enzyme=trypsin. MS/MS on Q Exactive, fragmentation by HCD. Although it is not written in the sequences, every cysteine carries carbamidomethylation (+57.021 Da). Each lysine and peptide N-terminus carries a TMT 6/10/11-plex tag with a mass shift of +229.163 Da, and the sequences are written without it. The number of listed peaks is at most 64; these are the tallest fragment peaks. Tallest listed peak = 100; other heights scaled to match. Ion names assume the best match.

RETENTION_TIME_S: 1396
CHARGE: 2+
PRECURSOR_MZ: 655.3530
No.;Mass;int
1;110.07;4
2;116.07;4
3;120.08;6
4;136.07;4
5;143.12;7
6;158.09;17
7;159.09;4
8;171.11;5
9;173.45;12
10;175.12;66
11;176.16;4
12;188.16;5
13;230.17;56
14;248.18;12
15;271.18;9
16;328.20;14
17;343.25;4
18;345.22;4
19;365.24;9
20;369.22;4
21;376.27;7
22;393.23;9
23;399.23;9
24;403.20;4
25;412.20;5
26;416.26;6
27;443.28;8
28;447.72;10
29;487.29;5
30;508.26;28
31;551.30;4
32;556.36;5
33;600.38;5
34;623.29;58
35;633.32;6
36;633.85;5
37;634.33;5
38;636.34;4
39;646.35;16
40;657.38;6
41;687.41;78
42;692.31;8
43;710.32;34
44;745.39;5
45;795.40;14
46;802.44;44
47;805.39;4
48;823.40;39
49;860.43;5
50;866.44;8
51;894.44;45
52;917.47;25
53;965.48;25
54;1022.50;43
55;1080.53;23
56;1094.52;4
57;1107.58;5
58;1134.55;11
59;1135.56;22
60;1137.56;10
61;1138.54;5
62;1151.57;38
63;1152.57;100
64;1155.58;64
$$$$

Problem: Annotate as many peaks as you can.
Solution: 687.41 is y7+, 175.12 is y1+, 623.29 is b3+, 230.17 is tag ion, 894.44 is b6+, 802.44 is y8+, 1022.50 is b8+, 823.40 is b5+, 710.32 is b4+, 508.26 is b2+, 917.47 is y9+, 965.48 is b7+, 158.09 is y1-NH3+, 646.35 is precursor-H2O++, 795.40 is a5+, 328.20 is y3-NH3+, 365.24 is a1+, 393.23 is b1+, 399.23 is y4-NH3+, 271.18 is y2-NH3+, 866.44 is a6+, 692.31 is b4-H2O+, 143.12 is int(GL-CO), 416.26 is y4+, 487.29 is y5+, 171.11 is int(GL), 600.38 is y6+, 805.39 is b5-H2O+, 136.07 is immonium Y, 345.22 is y3+

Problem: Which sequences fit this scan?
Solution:
#1 YDDSLAAGLR [0.99]

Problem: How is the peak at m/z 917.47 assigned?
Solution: m/z 917.47: y9+, the last 9 residues (DDSLAAGLR), charge 1+.

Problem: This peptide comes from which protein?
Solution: Aminopeptidase M1 (APM1, Q8VZH2), residues 551 to 560; number of other genes with the same peptide: 1.

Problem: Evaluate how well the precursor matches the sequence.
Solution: Referenced to the computed m/z of 655.3511, the error is +2.9 ppm.

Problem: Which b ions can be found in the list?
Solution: b1, b2, b3, b4, b5, b6, b7 and b8.